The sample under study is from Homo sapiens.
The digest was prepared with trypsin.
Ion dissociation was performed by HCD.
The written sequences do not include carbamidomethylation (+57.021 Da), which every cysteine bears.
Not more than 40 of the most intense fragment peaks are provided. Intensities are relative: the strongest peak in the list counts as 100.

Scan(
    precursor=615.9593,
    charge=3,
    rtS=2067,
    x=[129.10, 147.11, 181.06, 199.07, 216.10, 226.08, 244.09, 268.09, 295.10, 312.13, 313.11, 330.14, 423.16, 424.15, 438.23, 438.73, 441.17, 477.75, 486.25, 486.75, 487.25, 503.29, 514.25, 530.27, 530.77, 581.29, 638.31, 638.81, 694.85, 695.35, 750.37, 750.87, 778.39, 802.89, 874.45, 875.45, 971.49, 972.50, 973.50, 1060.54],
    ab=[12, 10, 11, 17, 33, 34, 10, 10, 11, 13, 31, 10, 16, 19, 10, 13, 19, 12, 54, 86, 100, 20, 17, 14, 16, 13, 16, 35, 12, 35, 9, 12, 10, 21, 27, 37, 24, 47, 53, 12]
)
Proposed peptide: ENSQLDTSPPCLGGN(+0.98)KK (prob. 90%)
PTMs: deamidation on N15
Formula: C75H124N22O30S
Precursor mass error: -0.7 ppm
Intensity explained: 38%
Source protein: BolA-like protein 1 (BOLA1, Q9Y3E2)
Residues: 116-132
Taxon: Homo sapiens
Precursor neutral mass: 1844.856 Da
Order not shown by the fragments: E1-N2, S3-S8, P10-K16
Assignments:
487.25 y5-NH3
486.25 y9++
226.08 b2-H2O
216.10 a2
313.11 b3-H2O
874.45 y8
971.49 y9
441.17 b4-H2O
129.10 y1-H2O
244.09 b2
330.14 int. NSQ
147.11 y1